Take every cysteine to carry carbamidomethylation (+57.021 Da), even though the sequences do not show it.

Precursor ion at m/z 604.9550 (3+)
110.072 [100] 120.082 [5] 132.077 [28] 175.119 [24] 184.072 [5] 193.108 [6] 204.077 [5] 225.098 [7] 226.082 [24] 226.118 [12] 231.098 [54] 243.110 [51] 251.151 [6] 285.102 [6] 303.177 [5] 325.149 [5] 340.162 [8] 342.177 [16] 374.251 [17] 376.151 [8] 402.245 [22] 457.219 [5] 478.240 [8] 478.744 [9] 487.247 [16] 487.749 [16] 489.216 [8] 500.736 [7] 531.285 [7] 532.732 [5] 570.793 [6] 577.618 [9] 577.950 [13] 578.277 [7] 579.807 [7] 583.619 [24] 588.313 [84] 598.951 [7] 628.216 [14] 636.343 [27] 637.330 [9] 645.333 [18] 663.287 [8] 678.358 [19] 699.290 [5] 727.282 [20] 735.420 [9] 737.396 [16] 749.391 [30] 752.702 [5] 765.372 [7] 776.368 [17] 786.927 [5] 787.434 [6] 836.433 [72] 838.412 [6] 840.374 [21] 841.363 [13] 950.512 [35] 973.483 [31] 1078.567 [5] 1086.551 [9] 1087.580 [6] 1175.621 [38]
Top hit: HM(+15.99)NDNVLHSAFEVGAR [99%]
Precursor mass error: +3.2 ppm
From protein: GDP-L-fucose synthase (GFUS, Q13630)
Protein's organism: Homo sapiens
Labelled peaks:
mz,ion
110.072,immonium H
836.433,y8
973.483,y9
749.391,y7
175.119,y1
583.619,parent-CH4SO+++
402.245,y4
840.374,b7
727.282,b6
678.358,y6
776.368,b7-CH4SO
487.749,y9++ 13C
487.247,y9++
628.216,b5
478.744,y9-H2O++ 13C
1086.551,y10
478.240,y9-H2O++
663.287,b6-CH4SO
489.216,b8++
531.285,y5
598.951,parent-H2O+++
285.102,b2
303.177,y3
699.290,a6
120.082,immonium F
532.732,b9++

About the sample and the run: The sample was prepared from Homo sapiens. Acquired with HCD fragmentation.